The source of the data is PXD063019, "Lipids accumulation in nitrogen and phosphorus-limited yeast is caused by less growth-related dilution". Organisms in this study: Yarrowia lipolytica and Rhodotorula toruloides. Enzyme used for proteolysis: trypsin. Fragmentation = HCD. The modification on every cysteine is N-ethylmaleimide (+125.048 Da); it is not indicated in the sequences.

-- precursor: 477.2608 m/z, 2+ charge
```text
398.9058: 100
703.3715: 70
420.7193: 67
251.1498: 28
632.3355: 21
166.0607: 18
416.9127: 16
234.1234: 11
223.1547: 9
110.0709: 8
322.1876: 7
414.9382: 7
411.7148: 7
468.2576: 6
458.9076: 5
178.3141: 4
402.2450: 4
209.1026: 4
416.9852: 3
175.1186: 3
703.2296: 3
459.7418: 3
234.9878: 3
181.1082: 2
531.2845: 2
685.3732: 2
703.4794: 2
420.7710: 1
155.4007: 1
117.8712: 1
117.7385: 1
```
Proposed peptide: IHATEGGIR
Certainty: 0.99
Chemical formula: C40H68N14O13
Monoisotopic mass: 952.5090 Da
Mass error: -2.1 ppm
Matched intensity: 57%
Backbone bonds with an ion: 6 of 8
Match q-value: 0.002
Neutral mass: 952.507 Da
Residues the ladder does not order: G6-I8
Marked peaks: 110.0709 imm H, 175.1186 y1, 181.1082 int(HA-CO), 209.1026 int(HA), 223.1547 a2, 251.1498 b2, 322.1876 b3, 402.2450 y4, 411.7148 y8-H2O^2+, 420.7193 y8^2+, 468.2576 precursor-H2O^2+, 531.2845 y5, 632.3355 y6, 703.3715 y7